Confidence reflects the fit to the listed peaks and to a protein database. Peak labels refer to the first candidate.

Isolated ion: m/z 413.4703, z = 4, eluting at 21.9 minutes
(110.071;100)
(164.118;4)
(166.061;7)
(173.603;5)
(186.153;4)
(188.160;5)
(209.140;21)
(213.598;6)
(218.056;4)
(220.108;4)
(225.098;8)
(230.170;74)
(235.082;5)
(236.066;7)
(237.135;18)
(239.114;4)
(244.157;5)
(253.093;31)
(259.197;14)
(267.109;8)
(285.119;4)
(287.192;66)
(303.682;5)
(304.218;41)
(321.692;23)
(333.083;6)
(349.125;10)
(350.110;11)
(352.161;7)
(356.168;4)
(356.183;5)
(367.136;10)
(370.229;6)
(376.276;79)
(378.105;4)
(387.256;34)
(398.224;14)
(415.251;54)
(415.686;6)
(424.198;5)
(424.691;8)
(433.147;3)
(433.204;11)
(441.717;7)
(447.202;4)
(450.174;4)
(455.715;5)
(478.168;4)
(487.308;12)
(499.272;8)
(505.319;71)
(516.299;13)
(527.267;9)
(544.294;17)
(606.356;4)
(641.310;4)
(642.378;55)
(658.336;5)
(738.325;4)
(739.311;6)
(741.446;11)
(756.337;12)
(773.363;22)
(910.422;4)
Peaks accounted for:
| m/z | ion |
|---|---|
| 110.071 | Imm-H |
| 209.140 | int HV-CO |
| 225.098 | int DH-CO |
| 230.170 | whole tag |
| 237.135 | int HV |
| 239.114 | int HE-CO |
| 244.157 | y2-H2O++ |
| 253.093 | int DH |
| 259.197 | a1 |
| 267.109 | int HE |
| 287.192 | b1 |
| 321.692 | y3++ |
| 352.161 | int DHV |
| 367.136 | int NDH |
| 376.276 | y1 |
| 387.256 | a2 |
| 398.224 | b2-NH3 |
| 415.251 | b2 |
| 447.202 | b6-NH3++ |
| 455.715 | b6++ |
| 487.308 | y2-H2O |
| 505.319 | y2 |
| 516.299 | a3 |
| 527.267 | b3-NH3 |
| 544.294 | b3 |
| 641.310 | b4-NH3 |
| 642.378 | y3 |
| 658.336 | b4 |
| 741.446 | y4 |
| 756.337 | b5-NH3 |
| 773.363 | b5 |
| 910.422 | b6 |
Hits: {"[TMT6plex]-GQENDHVHEK[TMT6plex]": "99%"}
Modifications: a TMT 6/10/11-plex tag on the N-terminus and a TMT 6/10/11-plex tag on K10; Calculated monoisotopic mass: 1649.8527 Da; Share of listed intensity explained: 79%; Bonds covered: 9 of 9; From protein: Peptidyl-prolyl cis-trans isomerase G (PPIG, Q13427); Protein positions: 727-736; Order not fixed by the main ion series: none

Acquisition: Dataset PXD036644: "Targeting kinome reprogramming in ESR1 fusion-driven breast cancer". The study's record names Homo sapiens and Mus musculus. For digestion, trypsin was used. The peptide ions were fragmented by HCD; the mass spectrometer was LTQ Orbitrap.